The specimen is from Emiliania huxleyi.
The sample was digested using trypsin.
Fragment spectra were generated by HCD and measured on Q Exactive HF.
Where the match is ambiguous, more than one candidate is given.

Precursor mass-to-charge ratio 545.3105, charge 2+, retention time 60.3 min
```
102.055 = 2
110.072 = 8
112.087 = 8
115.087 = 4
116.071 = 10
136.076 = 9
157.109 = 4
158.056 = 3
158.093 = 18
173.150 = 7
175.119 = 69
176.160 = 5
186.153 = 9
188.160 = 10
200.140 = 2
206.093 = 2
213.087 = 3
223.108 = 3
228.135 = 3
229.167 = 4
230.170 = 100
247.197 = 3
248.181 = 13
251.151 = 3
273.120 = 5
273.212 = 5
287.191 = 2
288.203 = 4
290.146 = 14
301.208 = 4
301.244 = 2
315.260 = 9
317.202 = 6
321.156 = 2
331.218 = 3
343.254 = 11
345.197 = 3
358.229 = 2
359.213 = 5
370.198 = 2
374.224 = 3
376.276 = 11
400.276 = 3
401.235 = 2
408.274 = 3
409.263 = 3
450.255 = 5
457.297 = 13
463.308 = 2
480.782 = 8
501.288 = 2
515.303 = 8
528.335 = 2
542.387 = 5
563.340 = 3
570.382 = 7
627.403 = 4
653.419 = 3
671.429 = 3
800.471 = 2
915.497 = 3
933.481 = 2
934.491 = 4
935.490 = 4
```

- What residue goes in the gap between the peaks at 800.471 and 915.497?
  The difference is 115.026, which corresponds to aspartate (D), residue mass 115.027.

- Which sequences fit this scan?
  (tmt)-INLTEDR
Estimated confidence: 0.98

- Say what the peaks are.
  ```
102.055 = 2 Imm-E
110.072 = 8 ?
112.087 = 8 Imm-R-NH3
115.087 = 4 ?
116.071 = 10 ?
136.076 = 9 ?
157.109 = 4 y1-H2O
158.056 = 3 ?
158.093 = 18 y1-NH3
173.150 = 7 ?
175.119 = 69 y1
176.160 = 5 ?
186.153 = 9 ?
188.160 = 10 ?
200.140 = 2 ?
206.093 = 2 ?
213.087 = 3 ?
223.108 = 3 ?
228.135 = 3 ?
229.167 = 4 ?
230.170 = 100 intact tag
247.197 = 3 ?
248.181 = 13 ?
251.151 = 3 ?
273.120 = 5 y2-NH3
273.212 = 5 ?
287.191 = 2 ?
288.203 = 4 ?
290.146 = 14 y2
301.208 = 4 ?
301.244 = 2 ?
315.260 = 9 a1
317.202 = 6 ?
321.156 = 2 ?
331.218 = 3 ?
343.254 = 11 b1
345.197 = 3 ?
358.229 = 2 ?
359.213 = 5 ?
370.198 = 2 ?
374.224 = 3 ?
376.276 = 11 ?
400.276 = 3 ?
401.235 = 2 ?
408.274 = 3 ?
409.263 = 3 ?
450.255 = 5 ?
457.297 = 13 b2
463.308 = 2 ?
480.782 = 8 ?
501.288 = 2 ?
515.303 = 8 ?
528.335 = 2 ?
542.387 = 5 a3
563.340 = 3 ?
570.382 = 7 b3
627.403 = 4 ?
653.419 = 3 b4-H2O
671.429 = 3 b4
800.471 = 2 b5
915.497 = 3 b6
933.481 = 2 ?
934.491 = 4 ?
935.490 = 4 ?
```